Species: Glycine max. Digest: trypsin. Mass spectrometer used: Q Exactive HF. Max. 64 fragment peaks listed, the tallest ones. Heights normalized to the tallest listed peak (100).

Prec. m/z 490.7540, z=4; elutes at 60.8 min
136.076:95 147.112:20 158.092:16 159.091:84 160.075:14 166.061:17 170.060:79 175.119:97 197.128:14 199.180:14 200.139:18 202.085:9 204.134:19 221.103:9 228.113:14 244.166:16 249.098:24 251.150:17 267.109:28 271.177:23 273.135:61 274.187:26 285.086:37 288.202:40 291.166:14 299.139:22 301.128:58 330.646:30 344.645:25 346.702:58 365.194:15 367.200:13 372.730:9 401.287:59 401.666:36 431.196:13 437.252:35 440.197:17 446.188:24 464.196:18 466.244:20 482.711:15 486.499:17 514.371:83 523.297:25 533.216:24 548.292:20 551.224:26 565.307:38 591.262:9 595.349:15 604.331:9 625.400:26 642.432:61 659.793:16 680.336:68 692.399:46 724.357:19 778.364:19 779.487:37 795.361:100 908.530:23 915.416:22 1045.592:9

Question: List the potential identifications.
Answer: HYYSHNIHEHQLLLR
Match probability: 99%
Close rivals: none in contention

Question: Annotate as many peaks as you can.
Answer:
* 175.119 = y1
* 288.202 = y2
* 401.287 = y3
* 514.371 = y4
* 642.432 = y5
* 779.487 = y6
* 908.530 = y7
* 1045.592 = y8
* 523.297 = y8^2
* 301.128 = b2
* 464.196 = b3
* 551.224 = b4
* 344.645 = b5^2
* 401.666 = b6^2
* 915.416 = b7
* 591.262 = b9^2
* 659.793 = b10^2
* 440.197 = b10^3
* 158.092 = y1-NH3
* 271.177 = y2-NH3
* 625.400 = y5-NH3
* 446.188 = b3-H2O
* 533.216 = b4-H2O
* 267.109 = b4-H2O^2
* 273.135 = a2
* 486.499 = p-NH3^4
* 251.150 = internal-IH
* 365.194 = internal-HNI
* 136.076 = Y immonium